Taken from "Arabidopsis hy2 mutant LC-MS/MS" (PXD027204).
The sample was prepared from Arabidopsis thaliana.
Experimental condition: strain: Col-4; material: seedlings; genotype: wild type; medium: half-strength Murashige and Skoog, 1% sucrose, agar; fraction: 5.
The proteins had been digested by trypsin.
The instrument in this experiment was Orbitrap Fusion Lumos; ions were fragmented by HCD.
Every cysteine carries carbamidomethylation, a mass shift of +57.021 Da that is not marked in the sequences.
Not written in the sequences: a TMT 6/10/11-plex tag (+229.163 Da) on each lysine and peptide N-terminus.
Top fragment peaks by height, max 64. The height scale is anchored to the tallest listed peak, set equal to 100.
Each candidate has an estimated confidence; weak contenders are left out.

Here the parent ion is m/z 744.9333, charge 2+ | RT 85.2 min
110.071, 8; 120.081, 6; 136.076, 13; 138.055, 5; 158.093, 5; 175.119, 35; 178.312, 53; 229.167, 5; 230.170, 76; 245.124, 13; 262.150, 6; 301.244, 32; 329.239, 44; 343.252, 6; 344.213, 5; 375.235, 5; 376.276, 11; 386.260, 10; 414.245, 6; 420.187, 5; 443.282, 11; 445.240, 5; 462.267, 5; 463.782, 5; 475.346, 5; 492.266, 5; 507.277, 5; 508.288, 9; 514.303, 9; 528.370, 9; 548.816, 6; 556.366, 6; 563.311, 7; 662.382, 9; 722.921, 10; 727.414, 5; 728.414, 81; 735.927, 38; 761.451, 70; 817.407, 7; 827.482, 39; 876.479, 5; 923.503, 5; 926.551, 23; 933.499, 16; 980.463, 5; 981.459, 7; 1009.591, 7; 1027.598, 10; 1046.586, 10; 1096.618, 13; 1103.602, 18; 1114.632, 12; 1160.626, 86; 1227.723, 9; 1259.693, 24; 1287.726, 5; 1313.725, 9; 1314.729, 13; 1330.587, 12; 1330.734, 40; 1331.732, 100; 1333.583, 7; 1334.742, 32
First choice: VGGLGDVVTSLSR
Probability: 99%
Also possible: none in contention
Modified residues: only the fixed ones
Calculated monoisotopic mass: 1487.8510 Da
Mass error: +0.7 ppm
Intensity explained: 62%
Precursor neutral mass: 1487.852 Da
Order taken from the database: none
Assignments:
110.071, 8 (unassigned); 120.081, 6 (unassigned); 136.076, 13 (unassigned); 138.055, 5 (unassigned); 158.093, 5 (y1-17); 175.119, 35 (y1); 178.312, 53 (unassigned); 229.167, 5 (unassigned); 230.170, 76 (whole tag); 245.124, 13 (y2-17); 262.150, 6 (y2); 301.244, 32 (a1); 329.239, 44 (b1); 343.252, 6 (unassigned); 344.213, 5 (unassigned); 375.235, 5 (y3); 376.276, 11 (unassigned); 386.260, 10 (b2); 414.245, 6 (unassigned); 420.187, 5 (unassigned); 443.282, 11 (b3); 445.240, 5 (y4-17); 462.267, 5 (y4); 463.782, 5 (unassigned); 475.346, 5 (unassigned); 492.266, 5 (unassigned); 507.277, 5 (unassigned); 508.288, 9 (unassigned); 514.303, 9 (unassigned); 528.370, 9 (a4); 548.816, 6 (unassigned); 556.366, 6 (b4); 563.311, 7 (y5); 662.382, 9 (y6); 722.921, 10 (unassigned); 727.414, 5 (unassigned); 728.414, 81 (b6); 735.927, 38 (p-18^2+); 761.451, 70 (y7); 817.407, 7 (unassigned); 827.482, 39 (b7); 876.479, 5 (y8); 923.503, 5 (unassigned); 926.551, 23 (b8); 933.499, 16 (y9); 980.463, 5 (unassigned); 981.459, 7 (unassigned); 1009.591, 7 (b9-18); 1027.598, 10 (b9); 1046.586, 10 (y10); 1096.618, 13 (b10-18); 1103.602, 18 (y11); 1114.632, 12 (b10); 1160.626, 86 (y12); 1227.723, 9 (b11); 1259.693, 24 (unassigned); 1287.726, 5 (unassigned); 1313.725, 9 (unassigned); 1314.729, 13 (unassigned); 1330.587, 12 (unassigned); 1330.734, 40 (unassigned); 1331.732, 100 (unassigned); 1333.583, 7 (unassigned); 1334.742, 32 (unassigned)